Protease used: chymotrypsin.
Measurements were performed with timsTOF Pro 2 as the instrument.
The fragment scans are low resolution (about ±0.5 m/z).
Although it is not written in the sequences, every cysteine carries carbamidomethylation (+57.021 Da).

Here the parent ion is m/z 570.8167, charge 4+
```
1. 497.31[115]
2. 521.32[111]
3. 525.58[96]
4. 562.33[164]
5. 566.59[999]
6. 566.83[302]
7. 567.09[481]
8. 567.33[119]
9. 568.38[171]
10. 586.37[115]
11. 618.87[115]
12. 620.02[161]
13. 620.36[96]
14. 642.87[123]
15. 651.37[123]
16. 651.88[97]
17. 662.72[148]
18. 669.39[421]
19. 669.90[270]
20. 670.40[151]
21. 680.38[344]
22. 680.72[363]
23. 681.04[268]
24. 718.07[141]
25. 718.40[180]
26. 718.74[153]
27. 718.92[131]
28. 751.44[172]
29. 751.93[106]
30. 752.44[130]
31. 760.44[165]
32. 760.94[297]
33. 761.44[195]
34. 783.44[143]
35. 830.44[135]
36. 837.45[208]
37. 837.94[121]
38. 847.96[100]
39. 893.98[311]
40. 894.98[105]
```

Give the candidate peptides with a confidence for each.
KISEKEEVTTREVSGIKALY
Posterior probability: 99%
Next best: n/a

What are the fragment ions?
y7 at 751.44 | y11++ at 618.87 | y12++ +T at 669.39 | y14++ +EV at 783.44 | y15++ +E at 847.96 | y18+++ +SEK at 680.72 | b5 at 586.37 | b15++ at 837.45 | b16++ +I at 893.98 | y10++ or b5-H2O at 568.38 | b11++ or y17+++ at 651.37 | parent-H2O++++ at 566.59

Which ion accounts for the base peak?
m/z 566.59 is due to parent-H2O++++, that is, the whole peptide after loss of water.

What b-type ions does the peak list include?
b5, b15 and b16.